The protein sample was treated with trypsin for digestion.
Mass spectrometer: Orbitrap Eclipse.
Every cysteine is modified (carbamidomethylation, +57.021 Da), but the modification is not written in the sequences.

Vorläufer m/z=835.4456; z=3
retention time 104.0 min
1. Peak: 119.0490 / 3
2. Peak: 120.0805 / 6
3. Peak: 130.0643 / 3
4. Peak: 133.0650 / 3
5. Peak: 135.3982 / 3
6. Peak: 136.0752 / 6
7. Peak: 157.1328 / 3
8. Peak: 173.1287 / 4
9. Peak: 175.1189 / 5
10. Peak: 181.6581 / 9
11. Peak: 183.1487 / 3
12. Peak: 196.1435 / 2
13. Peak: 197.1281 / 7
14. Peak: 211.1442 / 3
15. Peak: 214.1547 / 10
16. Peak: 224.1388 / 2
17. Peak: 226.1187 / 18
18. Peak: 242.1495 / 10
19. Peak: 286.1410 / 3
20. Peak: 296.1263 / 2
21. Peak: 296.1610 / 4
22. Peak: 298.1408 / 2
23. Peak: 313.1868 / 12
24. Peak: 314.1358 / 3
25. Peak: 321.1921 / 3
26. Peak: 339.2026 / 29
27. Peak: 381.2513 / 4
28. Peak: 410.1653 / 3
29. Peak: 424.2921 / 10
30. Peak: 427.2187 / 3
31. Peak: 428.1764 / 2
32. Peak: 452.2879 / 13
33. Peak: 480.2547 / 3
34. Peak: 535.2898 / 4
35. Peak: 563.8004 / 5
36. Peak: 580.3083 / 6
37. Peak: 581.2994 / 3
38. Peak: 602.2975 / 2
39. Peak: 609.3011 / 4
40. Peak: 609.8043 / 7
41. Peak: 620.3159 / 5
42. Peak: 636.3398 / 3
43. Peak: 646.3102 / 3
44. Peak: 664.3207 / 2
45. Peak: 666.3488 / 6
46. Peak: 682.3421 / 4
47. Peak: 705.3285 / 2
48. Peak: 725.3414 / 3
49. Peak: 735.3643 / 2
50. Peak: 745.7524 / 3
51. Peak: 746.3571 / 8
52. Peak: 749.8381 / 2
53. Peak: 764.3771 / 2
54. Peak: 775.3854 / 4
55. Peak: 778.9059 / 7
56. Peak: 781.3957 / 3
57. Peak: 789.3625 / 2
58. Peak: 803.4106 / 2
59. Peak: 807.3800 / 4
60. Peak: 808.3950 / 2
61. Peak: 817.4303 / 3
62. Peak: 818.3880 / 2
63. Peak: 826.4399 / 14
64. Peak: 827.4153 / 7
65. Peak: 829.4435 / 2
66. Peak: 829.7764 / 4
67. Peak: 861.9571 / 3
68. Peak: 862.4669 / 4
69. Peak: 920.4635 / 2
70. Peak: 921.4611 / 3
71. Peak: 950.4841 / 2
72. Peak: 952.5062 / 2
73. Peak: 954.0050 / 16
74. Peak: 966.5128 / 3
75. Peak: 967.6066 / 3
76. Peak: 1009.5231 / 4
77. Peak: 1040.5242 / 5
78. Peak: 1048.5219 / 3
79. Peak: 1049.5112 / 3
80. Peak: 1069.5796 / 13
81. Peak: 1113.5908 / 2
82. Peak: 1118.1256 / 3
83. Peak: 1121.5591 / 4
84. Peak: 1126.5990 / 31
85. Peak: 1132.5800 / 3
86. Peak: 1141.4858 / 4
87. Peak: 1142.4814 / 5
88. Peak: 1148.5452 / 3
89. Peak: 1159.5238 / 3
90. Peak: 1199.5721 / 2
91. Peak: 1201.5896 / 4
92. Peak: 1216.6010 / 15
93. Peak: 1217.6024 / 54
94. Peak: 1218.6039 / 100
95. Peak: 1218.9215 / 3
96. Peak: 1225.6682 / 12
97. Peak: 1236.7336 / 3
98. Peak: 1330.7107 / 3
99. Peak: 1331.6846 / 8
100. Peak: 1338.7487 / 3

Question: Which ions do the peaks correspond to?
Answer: 136.0752 imm. Y; 175.1189 y_1; 214.1547 a_2; 224.1388 b_2-H2O; 242.1495 b_2; 286.1410 int IGD; 296.1263 int PDT-H2O; 296.1610 b_3-NH3; 313.1868 b_3; 314.1358 int PDT; 381.2513 int GPLI; 427.2187 int PDTL; 480.2547 y_4; 535.2898 y_9++; 563.8004 y_10++; 580.3083 b_6-H2O; 581.2994 b_6-NH3; 609.3011 y_5; 746.3571 y_6; 817.4303 y_15-H2O++; 826.4399 y_15++; 829.4435 precursor-H2O+++; 829.7764 precursor-NH3+++; 861.9571 y_16++; 950.4841 b_10; 954.0050 y_18++; 1069.5796 y_9; 1126.5990 y_10; 1148.5452 b_12-H2O; 1225.6682 y_11; 1338.7487 y_12

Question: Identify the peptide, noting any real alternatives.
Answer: QLAIGDPSAPDTLVGPLIHEAAYR [0.99]
Further peaks fit a co-eluting peptide: LPQIPAELADAMATAR, 2+, precursor 834.44. Ions: 211.1442 b_2; 339.2026 b_3; 452.2879 b_4; 620.3159 y_6; 1216.6010 y_12